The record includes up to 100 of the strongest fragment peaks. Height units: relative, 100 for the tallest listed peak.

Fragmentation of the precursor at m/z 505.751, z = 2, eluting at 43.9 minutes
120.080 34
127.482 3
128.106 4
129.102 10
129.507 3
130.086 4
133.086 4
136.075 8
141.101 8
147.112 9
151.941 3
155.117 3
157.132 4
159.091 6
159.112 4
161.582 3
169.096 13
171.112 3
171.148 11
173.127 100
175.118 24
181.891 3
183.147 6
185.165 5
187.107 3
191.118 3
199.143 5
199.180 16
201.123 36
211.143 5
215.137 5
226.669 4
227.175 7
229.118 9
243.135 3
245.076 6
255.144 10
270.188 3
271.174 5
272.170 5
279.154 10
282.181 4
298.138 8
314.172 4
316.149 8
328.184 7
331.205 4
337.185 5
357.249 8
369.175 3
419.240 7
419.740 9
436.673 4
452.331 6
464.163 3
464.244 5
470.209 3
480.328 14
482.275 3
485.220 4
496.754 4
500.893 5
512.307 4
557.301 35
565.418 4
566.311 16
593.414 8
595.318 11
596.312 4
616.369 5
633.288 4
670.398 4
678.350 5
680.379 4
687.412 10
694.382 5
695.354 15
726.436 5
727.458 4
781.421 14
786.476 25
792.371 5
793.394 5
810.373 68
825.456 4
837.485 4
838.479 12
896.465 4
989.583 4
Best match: SIDEFFPR [near certain]
Mods: none
Chemical formula: C47H67N11O14
Explained intensity: 43%
Bonds covered: 6 of 7
From protein: Polycomb protein mes-3 (mes-3, Q10665)
Protein positions: 133-140
Taxon: Caenorhabditis elegans
Assigned peaks: 120.08 [F immonium], 173.13 [a2], 175.12 [y1], 201.12 [b2], 229.12 [int. ID], 245.08 [int. DE], 255.14 [y2-NH3], 272.17 [y2], 298.14 [b3-H2O], 316.15 [b3], 419.24 [y3], 566.31 [y4], 695.35 [y5], 792.37 [y6-H2O], 810.37 [y6]

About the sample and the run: The sample was prepared from Caenorhabditis elegans. The sample: material: embryos; treatment: heat stress (26 °C); extract: GFP-Trap immunoprecipitation. Cleavage enzyme: trypsin. Fragment spectra were generated by HCD and measured on Orbitrap Exploris 480.